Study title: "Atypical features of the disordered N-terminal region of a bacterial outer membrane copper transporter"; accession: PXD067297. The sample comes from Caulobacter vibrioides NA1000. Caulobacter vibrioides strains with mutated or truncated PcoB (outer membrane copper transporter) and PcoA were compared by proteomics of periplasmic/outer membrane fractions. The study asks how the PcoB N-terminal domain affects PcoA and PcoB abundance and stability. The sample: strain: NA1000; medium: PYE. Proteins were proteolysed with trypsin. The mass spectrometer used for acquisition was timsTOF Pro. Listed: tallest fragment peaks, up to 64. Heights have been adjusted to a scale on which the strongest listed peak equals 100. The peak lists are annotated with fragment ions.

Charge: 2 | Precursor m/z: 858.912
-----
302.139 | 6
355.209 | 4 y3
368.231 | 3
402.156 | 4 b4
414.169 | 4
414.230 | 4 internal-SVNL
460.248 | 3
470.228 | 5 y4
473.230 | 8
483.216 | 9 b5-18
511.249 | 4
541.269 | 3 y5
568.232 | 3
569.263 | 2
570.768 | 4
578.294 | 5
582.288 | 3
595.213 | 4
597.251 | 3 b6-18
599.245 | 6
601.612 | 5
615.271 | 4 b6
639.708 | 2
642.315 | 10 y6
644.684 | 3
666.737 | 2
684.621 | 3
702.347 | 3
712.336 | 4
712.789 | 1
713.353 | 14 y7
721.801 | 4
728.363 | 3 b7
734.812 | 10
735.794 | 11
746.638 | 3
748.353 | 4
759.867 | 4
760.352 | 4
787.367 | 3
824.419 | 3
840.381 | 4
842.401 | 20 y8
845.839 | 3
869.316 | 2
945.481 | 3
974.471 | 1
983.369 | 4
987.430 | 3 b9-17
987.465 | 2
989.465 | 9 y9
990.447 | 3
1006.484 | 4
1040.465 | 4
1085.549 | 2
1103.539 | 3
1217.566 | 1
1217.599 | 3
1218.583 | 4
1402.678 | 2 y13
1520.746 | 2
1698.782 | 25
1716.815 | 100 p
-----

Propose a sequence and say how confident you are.
AQDSVNLFEATADHAK
P(correct): 0.99

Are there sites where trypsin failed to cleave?
There are none.

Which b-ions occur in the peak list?
b4, b6 and b7.

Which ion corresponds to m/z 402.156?
Peak at m/z 402.156, assigned b4: the first 4 residues (AQDS), charge 1+.

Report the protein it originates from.
Transcription-repair-coupling factor (mfd, A0A0H3C9F5), residues 369 to 384.